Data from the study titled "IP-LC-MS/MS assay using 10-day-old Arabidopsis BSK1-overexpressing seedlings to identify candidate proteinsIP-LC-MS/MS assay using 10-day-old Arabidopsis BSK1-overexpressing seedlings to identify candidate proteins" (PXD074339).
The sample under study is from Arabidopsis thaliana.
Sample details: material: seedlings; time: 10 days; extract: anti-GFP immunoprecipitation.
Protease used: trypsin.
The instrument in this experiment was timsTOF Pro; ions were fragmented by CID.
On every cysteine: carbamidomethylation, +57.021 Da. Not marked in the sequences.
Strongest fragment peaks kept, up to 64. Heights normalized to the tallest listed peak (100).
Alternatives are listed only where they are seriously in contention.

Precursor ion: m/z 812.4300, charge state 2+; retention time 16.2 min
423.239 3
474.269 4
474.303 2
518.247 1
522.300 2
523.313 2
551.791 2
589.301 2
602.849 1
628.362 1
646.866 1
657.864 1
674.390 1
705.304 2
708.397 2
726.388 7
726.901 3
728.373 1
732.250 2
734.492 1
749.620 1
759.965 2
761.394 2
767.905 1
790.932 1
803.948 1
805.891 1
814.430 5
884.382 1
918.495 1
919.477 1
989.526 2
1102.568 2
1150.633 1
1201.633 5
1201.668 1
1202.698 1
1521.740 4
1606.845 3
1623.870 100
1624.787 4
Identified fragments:
| m/z | ion |
|---|---|
| 423.239 | b4 |
| 474.269 | y4 |
| 522.300 | b5 |
| 551.791 | y10^2 |
| 589.301 | y5 |
| 657.864 | y12^2 |
| 726.388 | y13^2 |
| 761.394 | b8-NH3 |
| 767.905 | y14-H2O^2 |
| 1102.568 | y10 |
| 1201.633 | y11 |
| 1623.870 | precursor |
Putative peptide: ATHIVNAAKEDAVER [85%]
Modifications: none
Theoretical neutral mass: 1622.8376 Da
Explained intensity: 72%
Bond coverage: 6 of 14
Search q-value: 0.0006
Precursor neutral mass: 1622.845 Da
Specificity: one end was not made by the enzyme